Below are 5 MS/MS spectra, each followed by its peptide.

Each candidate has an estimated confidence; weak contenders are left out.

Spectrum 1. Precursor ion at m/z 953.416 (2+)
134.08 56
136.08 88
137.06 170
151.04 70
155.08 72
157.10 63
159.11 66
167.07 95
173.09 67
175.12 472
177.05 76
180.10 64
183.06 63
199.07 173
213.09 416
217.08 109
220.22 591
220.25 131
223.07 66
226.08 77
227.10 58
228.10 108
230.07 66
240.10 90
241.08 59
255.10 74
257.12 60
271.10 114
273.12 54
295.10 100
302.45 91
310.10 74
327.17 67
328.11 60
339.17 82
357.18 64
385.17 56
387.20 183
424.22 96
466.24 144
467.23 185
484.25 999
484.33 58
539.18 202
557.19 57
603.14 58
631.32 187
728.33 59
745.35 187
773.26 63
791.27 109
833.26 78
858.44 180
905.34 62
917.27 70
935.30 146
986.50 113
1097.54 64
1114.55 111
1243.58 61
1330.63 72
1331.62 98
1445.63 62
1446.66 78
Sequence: ESENDSEQQLNFPPDR selected as M+1 (99%)
Calculated monoisotopic mass: 1903.8184 Da; Matched intensity: 48%; Neutral mass: 1904.817 Da (M+1 peak)
Annotation: 484.25 = y4; 175.12 = y1; 631.32 = y5; 745.35 = y6; 467.23 = y4-NH3; 387.20 = y3; 858.44 = y7; 199.07 = b2-H2O; 466.24 = y4-H2O; 986.50 = y8; 1114.55 = y9; 791.27 = b7; 217.08 = b2; 1331.62 = y11 isotope; 1330.63 = y11; 230.07 = internal ND; 1097.54 = y9-NH3; 773.26 = b7-H2O; 1243.58 = y10; 257.12 = internal QQ; 328.11 = b3-H2O; 728.33 = y6-NH3; 557.19 = b5-H2O; 273.12 = y2-NH3

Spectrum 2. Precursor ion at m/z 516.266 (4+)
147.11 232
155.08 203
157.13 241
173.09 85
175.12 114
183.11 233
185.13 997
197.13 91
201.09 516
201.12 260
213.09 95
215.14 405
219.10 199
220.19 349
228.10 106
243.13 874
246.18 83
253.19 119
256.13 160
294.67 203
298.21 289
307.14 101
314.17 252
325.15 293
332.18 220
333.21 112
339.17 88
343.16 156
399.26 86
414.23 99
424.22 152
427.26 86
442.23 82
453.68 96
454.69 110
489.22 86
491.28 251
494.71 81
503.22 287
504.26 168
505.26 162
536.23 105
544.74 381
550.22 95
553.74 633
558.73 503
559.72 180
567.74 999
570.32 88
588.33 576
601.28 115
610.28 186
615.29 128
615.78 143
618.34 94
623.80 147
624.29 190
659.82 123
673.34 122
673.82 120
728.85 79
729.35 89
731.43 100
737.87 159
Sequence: SLNVTVKTITPEQQFYR, carrying a potassium ion in place of a proton (+37.956 Da) at an undetermined site (90%)
Neutral mass: 2061.035 Da
Annotation: 243.13 = y3++; 553.74 = y8++; 544.74 = y8-H2O++; 503.22 = y7++; 201.12 = b2; 183.11 = b2-H2O; 610.28 = y9++; 601.28 = y9-H2O++; 175.12 = y1; 454.69 = y6++; 414.23 = b4; 494.71 = y7-NH3++

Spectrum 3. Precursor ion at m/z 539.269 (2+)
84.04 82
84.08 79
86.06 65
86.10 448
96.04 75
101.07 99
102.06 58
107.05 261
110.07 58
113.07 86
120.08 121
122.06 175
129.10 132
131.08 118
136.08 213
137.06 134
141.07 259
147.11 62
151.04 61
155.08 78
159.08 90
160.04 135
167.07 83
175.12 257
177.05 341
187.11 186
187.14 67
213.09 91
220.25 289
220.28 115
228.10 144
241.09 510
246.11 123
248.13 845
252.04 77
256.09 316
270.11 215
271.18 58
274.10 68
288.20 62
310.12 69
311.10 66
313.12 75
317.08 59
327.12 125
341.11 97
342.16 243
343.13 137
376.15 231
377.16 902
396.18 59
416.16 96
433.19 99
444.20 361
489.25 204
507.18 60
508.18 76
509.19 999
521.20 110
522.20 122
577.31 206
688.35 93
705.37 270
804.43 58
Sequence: GTDVQAW[Dioxidation]IR (90%)
Calculated monoisotopic mass: 1076.5251 Da; Matched intensity: 24%; Neutral mass: 1076.523 Da
Annotation: 86.10 = imm L/I; 256.09 = b3-H2O; 705.37 = y5; 141.07 = b2-H2O; 175.12 = y1; 577.31 = y4; 489.25 = y3-NH3; 246.11 = a3; 131.08 = a2; 101.07 = imm Q; 159.08 = b2; 84.04 = imm Q-NH3; 274.10 = b3; 288.20 = y2; 804.43 = y6; 271.18 = y2-NH3

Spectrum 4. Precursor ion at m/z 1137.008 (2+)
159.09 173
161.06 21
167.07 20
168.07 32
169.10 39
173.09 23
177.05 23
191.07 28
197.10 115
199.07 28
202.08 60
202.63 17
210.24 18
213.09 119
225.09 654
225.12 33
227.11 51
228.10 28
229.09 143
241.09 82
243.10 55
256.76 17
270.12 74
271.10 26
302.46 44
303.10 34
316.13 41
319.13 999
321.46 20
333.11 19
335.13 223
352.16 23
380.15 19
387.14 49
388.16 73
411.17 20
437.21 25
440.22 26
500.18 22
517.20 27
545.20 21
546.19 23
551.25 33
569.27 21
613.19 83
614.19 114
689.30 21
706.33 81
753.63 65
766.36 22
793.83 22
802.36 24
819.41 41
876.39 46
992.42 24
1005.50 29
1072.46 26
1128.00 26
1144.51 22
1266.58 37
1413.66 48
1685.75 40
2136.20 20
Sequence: SNWEAGNTFTC[Carbamidomethyl]SVLHEGLHN (99%)
Calculated monoisotopic mass: 2271.9967 Da; Matched intensity: 19%; Neutral mass: 2272.001 Da
Annotation: 159.09 = imm W; 706.33 = y6; 270.12 = y2; 388.16 = b3; 202.08 = b2; 1413.66 = y12; 819.41 = y7; 1685.75 = y15; 1266.58 = y11; 551.25 = y5-H2O; 1005.50 = y9; 517.20 = b4; 1128.00 = p-H2O++; 440.22 = y4; 500.18 = b4-NH3; 569.27 = y5; 689.30 = y6-NH3

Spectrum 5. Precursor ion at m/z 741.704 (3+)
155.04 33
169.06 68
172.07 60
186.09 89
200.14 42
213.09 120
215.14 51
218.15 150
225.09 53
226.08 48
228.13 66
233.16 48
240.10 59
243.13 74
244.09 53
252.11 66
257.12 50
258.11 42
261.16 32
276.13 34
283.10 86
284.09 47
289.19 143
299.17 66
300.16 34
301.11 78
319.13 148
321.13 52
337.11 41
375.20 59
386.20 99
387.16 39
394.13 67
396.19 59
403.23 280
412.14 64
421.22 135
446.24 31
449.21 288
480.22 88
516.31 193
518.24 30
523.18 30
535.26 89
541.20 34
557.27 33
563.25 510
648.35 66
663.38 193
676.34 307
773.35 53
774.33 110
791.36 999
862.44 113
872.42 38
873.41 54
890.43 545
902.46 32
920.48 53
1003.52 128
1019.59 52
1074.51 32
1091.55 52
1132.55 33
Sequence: FIC[Carbamidomethyl]SGNTMPIVLVDWSDIR (90%)
Calculated monoisotopic mass: 2222.0864 Da; Matched intensity: 39%; Neutral mass: 2222.090 Da
Annotation: 791.36 = y6; 890.43 = y7; 676.34 = y5; 403.23 = y3; 1003.52 = y8; 386.20 = y3-NH3; 648.35 = y11-NH3++; 172.07 = internal GN; 396.19 = y6++; 873.41 = y7-NH3; 233.16 = a2; 872.42 = y7-H2O; 261.16 = b2

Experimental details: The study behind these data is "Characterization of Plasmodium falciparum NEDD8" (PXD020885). organism=Saccharomyces cerevisiae. The sample: strain: BY4741; material: anti-HA immunoprecipitate of cell lysate; genotype: wild type; treatment: anti-HA immunoprecipitation; medium: YPD; extract: in-gel tryptic digest. Enzymatic digestion was performed using trypsin. The peptide ions were fragmented by HCD; the mass spectrometer was Q Exactive HF.